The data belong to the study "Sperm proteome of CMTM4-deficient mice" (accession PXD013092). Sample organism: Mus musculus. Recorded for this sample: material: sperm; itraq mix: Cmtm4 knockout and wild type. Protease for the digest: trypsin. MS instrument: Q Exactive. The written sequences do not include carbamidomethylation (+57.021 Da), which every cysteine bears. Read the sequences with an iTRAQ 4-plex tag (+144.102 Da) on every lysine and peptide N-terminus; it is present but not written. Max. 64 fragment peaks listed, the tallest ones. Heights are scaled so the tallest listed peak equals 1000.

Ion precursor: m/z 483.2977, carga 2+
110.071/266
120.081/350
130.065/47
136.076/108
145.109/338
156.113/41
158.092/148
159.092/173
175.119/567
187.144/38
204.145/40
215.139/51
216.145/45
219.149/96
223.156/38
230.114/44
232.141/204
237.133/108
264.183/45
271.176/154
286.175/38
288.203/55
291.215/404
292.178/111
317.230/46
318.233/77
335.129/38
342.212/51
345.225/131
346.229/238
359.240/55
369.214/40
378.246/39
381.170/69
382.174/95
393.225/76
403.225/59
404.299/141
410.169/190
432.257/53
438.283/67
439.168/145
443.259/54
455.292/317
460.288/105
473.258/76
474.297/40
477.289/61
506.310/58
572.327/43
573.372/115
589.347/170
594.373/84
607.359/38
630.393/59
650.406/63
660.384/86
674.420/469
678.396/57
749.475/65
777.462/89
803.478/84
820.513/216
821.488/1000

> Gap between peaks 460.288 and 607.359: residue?
The difference is 147.071, which corresponds to phenylalanine (F), residue mass 147.068.

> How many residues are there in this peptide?
Residues: 7.

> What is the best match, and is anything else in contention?
TLTFALR
Posterior probability: 0.95

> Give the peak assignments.
imm F (120.081) | cleaved tag (145.109) | y1-NH3 (158.092) | y1 (175.119) | y2-NH3 (271.176) | y2 (288.203) | y3-NH3 (342.212) | b2 (359.240) | b3 (460.288) | parent-H2O++ (474.297) | y4 (506.310) | b4-H2O (589.347) | b4 (607.359) | b5-H2O (660.384) | b5 (678.396)

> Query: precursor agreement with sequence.
The expected m/z is 483.2987, making the error -2.0 ppm.